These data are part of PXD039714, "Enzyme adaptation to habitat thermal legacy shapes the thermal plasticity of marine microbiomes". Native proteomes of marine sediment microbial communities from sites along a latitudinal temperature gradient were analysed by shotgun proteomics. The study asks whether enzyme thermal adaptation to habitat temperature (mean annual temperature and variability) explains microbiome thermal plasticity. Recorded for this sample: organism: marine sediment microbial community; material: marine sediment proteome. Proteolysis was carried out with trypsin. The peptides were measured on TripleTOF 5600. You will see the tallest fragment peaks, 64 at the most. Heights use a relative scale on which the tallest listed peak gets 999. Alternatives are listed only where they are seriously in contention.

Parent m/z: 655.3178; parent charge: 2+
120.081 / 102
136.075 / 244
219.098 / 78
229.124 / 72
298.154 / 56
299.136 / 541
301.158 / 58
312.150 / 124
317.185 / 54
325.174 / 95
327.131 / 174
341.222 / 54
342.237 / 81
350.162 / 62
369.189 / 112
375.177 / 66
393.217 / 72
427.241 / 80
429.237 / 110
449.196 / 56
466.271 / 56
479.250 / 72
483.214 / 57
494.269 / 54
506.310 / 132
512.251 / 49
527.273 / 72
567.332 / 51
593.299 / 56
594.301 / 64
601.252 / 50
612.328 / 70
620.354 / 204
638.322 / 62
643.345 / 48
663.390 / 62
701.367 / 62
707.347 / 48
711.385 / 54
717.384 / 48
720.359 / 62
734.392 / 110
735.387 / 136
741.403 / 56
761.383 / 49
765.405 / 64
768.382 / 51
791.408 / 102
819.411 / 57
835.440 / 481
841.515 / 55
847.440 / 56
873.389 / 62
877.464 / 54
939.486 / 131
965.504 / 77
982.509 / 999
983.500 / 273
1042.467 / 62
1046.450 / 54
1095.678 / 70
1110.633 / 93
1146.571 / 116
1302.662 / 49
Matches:
1. YYFTDNLFAR | 99%
PTMs: none | Chemical formula: C63H84N14O17 | Calculated mass: 1308.6139 Da | Precursor error: +5.5 ppm | Intensity explained: 30%
Labelled peaks: immonium F 120.081, immonium Y 136.075, a2 299.136, b2 327.131, y3 393.217, y4 506.310, y5 620.354, y6 735.387, y7-17 819.411, y8 983.500, b8-18 1046.450, y9 1146.571